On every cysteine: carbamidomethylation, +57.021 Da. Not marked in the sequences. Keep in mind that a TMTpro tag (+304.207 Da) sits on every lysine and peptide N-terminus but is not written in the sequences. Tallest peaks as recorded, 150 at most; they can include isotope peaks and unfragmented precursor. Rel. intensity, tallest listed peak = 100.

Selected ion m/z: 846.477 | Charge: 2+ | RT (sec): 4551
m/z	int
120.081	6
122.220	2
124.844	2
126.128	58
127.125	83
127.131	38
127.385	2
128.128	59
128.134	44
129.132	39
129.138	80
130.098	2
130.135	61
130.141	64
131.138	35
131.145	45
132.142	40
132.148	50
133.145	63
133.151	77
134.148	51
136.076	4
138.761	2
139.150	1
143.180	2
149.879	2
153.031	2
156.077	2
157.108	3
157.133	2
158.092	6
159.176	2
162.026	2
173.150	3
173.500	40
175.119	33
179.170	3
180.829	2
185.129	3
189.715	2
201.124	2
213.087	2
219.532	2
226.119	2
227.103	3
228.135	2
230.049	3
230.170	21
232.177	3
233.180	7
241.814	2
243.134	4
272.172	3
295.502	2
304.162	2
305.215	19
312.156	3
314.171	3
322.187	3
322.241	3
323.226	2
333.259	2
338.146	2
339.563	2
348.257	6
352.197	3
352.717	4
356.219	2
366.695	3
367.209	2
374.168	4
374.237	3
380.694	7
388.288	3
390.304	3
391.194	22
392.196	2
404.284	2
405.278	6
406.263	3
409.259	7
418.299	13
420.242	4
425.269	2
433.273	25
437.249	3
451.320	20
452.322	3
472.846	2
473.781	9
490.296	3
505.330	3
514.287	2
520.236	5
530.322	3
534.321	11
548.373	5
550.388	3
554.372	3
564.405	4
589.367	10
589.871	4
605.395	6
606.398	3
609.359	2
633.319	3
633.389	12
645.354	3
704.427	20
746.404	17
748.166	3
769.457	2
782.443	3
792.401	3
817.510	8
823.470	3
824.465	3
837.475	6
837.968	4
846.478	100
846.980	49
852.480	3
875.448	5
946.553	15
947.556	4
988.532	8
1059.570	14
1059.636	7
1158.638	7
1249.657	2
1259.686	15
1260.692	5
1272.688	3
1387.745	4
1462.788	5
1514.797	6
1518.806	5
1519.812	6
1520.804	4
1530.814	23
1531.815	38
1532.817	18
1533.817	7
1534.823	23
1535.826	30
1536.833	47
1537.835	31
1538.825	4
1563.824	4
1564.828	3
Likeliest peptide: QTVALELLESER
Confidence in the match: confident
Mods: only the fixed ones
Formula: C67[13C]7H127N17[15N]2O25
Theoretical neutral mass: 1690.9426 Da
Explained intensity: 69%
Observed mass: 1690.939 Da
Fragment matches:
reporter: 126.128
reporter: 127.125
reporter: 127.131
reporter: 128.128
reporter: 128.134
reporter: 129.132
reporter: 129.138
reporter: 130.135
reporter: 130.141
reporter: 131.138
reporter: 131.145
reporter: 132.142
reporter: 132.148
reporter: 133.145
reporter: 133.151
reporter: 134.148
y1-H2O: 157.108
y1-NH3: 158.092
y1: 175.119
y2: 304.162
cleaved tag: 305.215
internal ALE: 314.171
internal LEL: 356.219
y3-NH3: 374.168
y3: 391.194
y3 isotope: 392.196
a1: 405.278
b1: 433.273
y4: 520.236
b2: 534.321
a3: 605.395
a3 isotope: 606.398
y5: 633.319
b3: 633.389
b4: 704.427
y6: 746.404
b5: 817.510
precursor-H2O++: 837.475
precursor++: 846.478
precursor++ isotope: 846.980
y7: 875.448
b6: 946.553
b6 isotope: 947.556
y8: 988.532
y9: 1059.570
b7: 1059.636
y10: 1158.638
y11: 1259.686
y11 isotope: 1260.692

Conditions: Species: Rattus norvegicus. Sample details: material: whole brain. Digestion protease: trypsin. Run on Orbitrap Fusion, fragmented with HCD.